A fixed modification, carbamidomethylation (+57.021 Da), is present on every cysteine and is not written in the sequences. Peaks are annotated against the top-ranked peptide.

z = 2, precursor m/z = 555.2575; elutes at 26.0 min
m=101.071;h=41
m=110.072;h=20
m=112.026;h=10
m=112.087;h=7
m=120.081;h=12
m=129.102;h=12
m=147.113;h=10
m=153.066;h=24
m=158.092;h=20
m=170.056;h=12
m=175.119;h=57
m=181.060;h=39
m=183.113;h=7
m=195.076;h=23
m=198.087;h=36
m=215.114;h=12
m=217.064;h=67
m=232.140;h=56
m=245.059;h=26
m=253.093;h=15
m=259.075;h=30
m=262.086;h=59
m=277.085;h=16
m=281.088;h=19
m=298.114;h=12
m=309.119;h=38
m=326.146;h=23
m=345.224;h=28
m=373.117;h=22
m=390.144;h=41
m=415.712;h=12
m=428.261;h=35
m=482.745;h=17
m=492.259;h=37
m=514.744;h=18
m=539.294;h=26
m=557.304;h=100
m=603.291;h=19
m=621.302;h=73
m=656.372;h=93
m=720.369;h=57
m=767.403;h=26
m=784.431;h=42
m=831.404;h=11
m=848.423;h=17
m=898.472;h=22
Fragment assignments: immonium Q at 101.071 | immonium R-NH3 at 112.087 | y1-NH3 at 158.092 | y1 at 175.119 | b2-CH4SO at 198.087 | y2-NH3 at 215.114 | y2 at 232.140 | b2-NH3 at 245.059 | b2 at 262.086 | b3-CH4SO at 326.146 | y3 at 345.224 | b3-NH3 at 373.117 | b3 at 390.144 | y7-H2O++ at 415.712 | y4-CH4SO at 428.261 | y4 at 492.259 | y5-CH4SO at 557.304 | y5-H2O at 603.291 | y5 at 621.302 | y6-CH4SO at 656.372 | y6 at 720.369 | y7-CH4SO at 784.431 | y7-NH3 at 831.404 | y7 at 848.423 | y8-CH4SO at 898.472
Best match: M(+15.99)NQVEM(+15.99)LGR (99%)
Modified residues: oxidation on M1 and oxidation on M6 | Share of listed intensity explained: 68% | Bond coverage: 7 of 8 | Taxon: Synechococcus elongatus | Neutral mass: 1108.500 Da

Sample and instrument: Species sampled: Synechococcus elongatus PCC 7942 = FACHB-805. The study examines how thylakoid membranes and photosynthetic complexes are formed in the cyanobacterium Synechococcus elongatus PCC 7942. Thylakoid biogenesis was modulated by light: cultures were grown 14 days under growth light or high light, then the high-light culture was moved to low light for 5 days. Thylakoid membrane proteomes were compared across these stages by label-free quantification. Sample details: strain: PCC 7942; material: isolated thylakoid membranes; genotype: wild type; medium: BG11; treatment: growth light (40 µmol photons m-2 s-1); time: 14 days. Enzyme used for proteolysis: trypsin. Data acquired on Q Exactive.